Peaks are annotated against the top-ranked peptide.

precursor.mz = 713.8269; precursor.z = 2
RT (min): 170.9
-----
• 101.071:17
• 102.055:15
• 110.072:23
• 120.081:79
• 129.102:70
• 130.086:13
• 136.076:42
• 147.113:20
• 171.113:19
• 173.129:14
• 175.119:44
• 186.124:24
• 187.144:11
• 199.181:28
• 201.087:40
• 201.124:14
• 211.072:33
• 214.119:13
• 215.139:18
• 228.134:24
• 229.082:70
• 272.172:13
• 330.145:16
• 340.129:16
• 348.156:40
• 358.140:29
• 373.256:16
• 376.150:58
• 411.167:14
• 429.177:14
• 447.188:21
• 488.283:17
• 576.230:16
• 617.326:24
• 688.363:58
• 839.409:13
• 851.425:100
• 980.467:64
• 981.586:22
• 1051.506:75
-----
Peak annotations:
102.06 imm. E
120.08 imm. F
136.08 imm. Y
175.12 y(1)
201.09 a(2)
211.07 b(2)-H2O
229.08 b(2)
348.16 a(3)
358.14 b(3)-H2O
373.26 y(3)
376.15 b(3)
429.18 b(4)-H2O
447.19 b(4)
488.28 y(4)
576.23 b(5)
617.33 y(5)
688.36 y(6)
851.43 y(7)
980.47 y(8)
1051.51 y(9)
Candidates:
* (+42.01)-EGFAEYAEDVVR, probability 0.80
Precursor neutral mass: 1425.639 Da

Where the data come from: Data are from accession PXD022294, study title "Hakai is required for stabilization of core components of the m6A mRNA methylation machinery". The material is from Drosophila melanogaster. Experimental condition: strain: S2R+; material: cells; genotype: control knockdown (lacZ dsRNA). For digestion, trypsin was used. Spectra were recorded on Q Exactive Plus using HCD fragmentation.